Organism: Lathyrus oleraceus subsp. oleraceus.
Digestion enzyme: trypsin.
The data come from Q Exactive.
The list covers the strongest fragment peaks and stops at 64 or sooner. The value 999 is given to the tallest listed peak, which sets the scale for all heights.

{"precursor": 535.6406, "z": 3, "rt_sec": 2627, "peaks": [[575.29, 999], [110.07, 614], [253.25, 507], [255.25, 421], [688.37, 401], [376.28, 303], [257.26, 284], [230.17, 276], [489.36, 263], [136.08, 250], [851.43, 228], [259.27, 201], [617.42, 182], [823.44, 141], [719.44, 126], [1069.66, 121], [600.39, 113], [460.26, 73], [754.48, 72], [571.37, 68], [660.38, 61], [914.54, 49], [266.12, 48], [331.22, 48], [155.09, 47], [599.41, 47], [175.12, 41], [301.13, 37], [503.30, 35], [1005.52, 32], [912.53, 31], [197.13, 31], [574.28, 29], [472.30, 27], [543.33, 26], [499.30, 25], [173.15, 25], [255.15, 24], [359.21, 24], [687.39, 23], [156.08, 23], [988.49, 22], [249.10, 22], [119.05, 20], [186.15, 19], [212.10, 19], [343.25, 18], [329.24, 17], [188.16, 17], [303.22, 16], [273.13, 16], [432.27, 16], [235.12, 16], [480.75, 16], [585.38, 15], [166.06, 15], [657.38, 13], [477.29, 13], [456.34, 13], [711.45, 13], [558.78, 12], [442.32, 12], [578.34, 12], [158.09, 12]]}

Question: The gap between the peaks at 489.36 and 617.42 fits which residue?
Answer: With a residue mass of 128.06, glutamine (Q) matches the gap of 128.06.

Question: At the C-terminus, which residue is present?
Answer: K = lysine.

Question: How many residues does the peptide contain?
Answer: The peptide is 9 residues long.

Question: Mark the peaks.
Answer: 376.28 -> y1 +K[TMT6plex] | 489.36 -> y2 +L | 617.42 -> y3 +Q | 754.48 -> y4 +H | 331.22 -> b1 +[TMT6plex]-T | 460.26 -> b2 +E | 575.29 -> b3 +D | 688.37 -> b4 +L | 851.43 -> b5 +Y | 988.49 -> b6 +H | 558.78 -> b7^2+ +Q | 599.41 -> y3-18 | 600.39 -> y3-17 | 303.22 -> a1 | 432.27 -> a2 | 660.38 -> a4 | 823.44 -> a5 | 266.12 -> int HQ | 273.13 -> int YH-28 | 301.13 -> int YH | 110.07 -> imm(H) | 136.08 -> imm(Y) | 230.17 -> tag ion

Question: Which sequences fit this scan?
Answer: [TMT6plex]-TEDLYHQLK[TMT6plex] [99%]

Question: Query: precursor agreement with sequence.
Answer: The calculated m/z is 535.6398, so the error is +1.5 ppm.

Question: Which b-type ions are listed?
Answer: b1, b2, b3, b4, b5, b6 and b7.